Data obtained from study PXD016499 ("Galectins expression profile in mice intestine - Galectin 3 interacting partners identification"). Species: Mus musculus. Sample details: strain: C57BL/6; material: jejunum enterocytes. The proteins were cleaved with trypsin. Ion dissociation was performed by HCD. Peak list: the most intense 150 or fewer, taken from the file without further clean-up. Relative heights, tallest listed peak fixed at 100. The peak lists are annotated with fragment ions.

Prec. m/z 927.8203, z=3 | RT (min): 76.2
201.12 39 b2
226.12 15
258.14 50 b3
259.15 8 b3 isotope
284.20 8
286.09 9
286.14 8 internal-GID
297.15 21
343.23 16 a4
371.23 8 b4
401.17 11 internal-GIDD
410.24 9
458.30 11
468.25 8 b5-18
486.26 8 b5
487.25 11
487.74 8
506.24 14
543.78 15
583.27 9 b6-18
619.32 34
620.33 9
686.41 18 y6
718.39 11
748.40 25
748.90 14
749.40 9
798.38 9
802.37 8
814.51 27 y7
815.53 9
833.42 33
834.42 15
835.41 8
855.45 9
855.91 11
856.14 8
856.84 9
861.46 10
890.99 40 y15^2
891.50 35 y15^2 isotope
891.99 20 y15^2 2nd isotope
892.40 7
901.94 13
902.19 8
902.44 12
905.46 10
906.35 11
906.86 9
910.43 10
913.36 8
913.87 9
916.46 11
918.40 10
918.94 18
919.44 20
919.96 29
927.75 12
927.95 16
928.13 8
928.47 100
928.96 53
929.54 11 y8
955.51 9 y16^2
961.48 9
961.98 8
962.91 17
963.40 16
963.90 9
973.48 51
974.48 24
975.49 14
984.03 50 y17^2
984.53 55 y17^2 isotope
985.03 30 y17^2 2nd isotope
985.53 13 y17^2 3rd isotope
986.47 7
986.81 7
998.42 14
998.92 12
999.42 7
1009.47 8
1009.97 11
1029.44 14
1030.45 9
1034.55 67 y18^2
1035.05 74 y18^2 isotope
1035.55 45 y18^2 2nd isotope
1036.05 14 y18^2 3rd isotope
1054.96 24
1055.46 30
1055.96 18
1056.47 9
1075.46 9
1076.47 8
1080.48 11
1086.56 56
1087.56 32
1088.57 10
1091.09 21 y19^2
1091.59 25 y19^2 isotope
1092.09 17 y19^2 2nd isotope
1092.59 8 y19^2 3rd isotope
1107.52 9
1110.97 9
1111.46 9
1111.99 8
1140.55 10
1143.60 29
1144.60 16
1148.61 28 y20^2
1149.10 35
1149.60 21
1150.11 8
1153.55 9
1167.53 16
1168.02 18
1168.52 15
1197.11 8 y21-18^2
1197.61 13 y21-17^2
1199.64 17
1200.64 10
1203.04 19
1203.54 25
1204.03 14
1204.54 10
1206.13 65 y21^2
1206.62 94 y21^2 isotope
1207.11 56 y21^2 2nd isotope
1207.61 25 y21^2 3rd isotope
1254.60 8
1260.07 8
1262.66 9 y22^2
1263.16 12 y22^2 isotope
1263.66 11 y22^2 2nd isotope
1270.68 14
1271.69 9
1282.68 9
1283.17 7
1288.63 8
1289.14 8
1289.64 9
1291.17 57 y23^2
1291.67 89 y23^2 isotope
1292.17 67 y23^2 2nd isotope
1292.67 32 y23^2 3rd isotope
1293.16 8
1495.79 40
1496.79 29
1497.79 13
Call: TVGIDDLTGEPLIQREDDKPETVIK [high, 99%]
Modifications: none
Chemical formula: C120H201N31O44
Calculated monoisotopic mass: 2780.4444 Da
Error: -1.9 ppm
Matched intensity: 44%
Bond coverage: 12 of 24
Species: Mus musculus